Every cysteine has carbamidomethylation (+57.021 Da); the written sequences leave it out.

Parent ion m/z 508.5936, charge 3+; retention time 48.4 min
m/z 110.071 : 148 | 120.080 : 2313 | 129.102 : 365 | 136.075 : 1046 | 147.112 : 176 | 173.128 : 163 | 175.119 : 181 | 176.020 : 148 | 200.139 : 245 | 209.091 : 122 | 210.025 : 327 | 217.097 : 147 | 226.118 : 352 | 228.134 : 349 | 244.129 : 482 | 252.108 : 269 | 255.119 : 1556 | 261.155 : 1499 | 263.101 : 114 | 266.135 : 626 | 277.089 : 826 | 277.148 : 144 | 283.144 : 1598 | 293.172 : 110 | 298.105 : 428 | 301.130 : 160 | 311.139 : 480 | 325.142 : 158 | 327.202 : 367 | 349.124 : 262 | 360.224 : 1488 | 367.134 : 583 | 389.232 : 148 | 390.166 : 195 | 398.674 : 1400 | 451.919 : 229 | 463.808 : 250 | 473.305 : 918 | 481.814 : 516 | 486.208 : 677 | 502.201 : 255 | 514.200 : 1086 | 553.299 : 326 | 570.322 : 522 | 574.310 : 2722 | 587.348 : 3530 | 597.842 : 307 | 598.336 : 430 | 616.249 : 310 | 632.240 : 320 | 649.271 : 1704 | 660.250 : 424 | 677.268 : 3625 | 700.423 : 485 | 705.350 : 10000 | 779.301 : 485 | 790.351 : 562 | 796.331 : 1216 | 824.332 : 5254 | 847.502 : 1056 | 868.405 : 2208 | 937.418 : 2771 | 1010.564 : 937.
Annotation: 147.112 is y_1 +K; 261.155 is y_2 +N; 360.224 is y_3 +V; 473.305 is y_4 +L; 587.348 is y_5 +N; 847.502 is y_7 +FI; 1010.564 is y_8 +Y; 574.310 is y_9 2+ +H; 263.101 is b_2 +FD; 514.200 is b_4 +NH; 677.268 is b_5 +Y; 824.332 is b_6 +F; 937.418 is b_7 +I; 129.102 is y_1-H2O; 244.129 is y_2-NH3; 570.322 is y_5-NH3; 486.208 is a_4; 649.271 is a_5; 200.139 is int IN-CO; 228.134 is int IN; 252.108 is int NH; 283.144 is int YF-CO; 301.130 is int HY; 311.139 is int YF; 327.202 is int NLV; 367.134 is int DNH; 110.071 is imm. H; 120.080 is imm. F; 136.075 is imm. Y
Possible identities: {"FDNHYFINLVNK": "99%"}
Formula: C72H102N18O19; Explained intensity: 59%; Bonds covered: 10 of 11; Residues whose order the peaks leave open: F1-D2

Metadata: Digestion protease: trypsin. Instrument = Q Exactive.